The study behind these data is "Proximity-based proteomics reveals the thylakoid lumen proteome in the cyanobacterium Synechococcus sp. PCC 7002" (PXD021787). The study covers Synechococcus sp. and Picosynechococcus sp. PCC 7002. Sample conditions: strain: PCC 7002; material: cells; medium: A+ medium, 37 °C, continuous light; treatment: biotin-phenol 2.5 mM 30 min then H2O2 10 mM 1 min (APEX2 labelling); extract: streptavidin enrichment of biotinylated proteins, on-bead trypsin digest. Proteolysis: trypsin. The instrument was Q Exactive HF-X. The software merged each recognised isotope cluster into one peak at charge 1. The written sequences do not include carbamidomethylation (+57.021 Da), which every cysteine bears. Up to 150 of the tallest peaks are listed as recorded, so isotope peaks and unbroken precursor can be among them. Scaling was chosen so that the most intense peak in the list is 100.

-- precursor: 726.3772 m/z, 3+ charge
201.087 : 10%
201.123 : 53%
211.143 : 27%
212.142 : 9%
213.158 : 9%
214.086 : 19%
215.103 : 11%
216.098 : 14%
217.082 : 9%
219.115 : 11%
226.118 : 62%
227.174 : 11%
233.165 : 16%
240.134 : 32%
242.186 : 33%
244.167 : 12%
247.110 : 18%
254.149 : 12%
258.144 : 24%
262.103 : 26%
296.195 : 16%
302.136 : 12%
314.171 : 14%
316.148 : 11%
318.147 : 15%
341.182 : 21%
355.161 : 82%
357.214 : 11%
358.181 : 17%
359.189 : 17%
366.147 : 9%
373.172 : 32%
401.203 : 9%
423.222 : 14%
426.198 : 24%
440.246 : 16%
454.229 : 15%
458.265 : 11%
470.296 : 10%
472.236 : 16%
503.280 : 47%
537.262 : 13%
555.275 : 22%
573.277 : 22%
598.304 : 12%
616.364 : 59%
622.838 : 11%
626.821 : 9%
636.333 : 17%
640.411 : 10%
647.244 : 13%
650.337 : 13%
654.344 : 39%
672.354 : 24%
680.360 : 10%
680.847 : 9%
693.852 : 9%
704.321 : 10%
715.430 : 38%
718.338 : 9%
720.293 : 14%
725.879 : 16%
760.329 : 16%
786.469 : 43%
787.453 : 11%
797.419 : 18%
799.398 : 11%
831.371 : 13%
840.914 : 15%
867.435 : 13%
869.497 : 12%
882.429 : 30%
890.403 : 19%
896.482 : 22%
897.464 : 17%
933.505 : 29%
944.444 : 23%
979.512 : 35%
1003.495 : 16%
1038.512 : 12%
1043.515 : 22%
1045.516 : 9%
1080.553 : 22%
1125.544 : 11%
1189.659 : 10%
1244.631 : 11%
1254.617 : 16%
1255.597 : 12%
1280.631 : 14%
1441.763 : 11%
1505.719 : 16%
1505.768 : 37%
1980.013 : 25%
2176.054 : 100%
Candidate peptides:
1) SIGTVDVPQEAFM[Oxidation]AVLKLDQ (prob. 99%)
Elemental formula: C96H157N23O32S
Precursor error: +0.6 ppm
Bond coverage: 11 of 19
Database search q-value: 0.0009
Precursor neutral mass: 2176.110 Da
Assignments:
201.123 b2
240.134 b3-H2O
258.144 b3
262.103 y2
314.171 int. VDV
316.148 int. TVD
318.147 int. M[Oxidation]AV
341.182 b4-H2O
355.161 int. PQE
357.214 int. KLD
359.189 b4
366.147 int. AFM[Oxidation]
373.172 int. GTVD
426.198 int. PQEA
440.246 b5-H2O
454.229 int. VPQE
470.296 int. LKLD
503.280 y4
555.275 b6-H2O
616.364 y5
654.344 b7-H2O
672.354 b7
715.430 y6
786.469 y7
897.464 b9
933.505 y8
1441.763 y13-CH4SO
1505.768 y13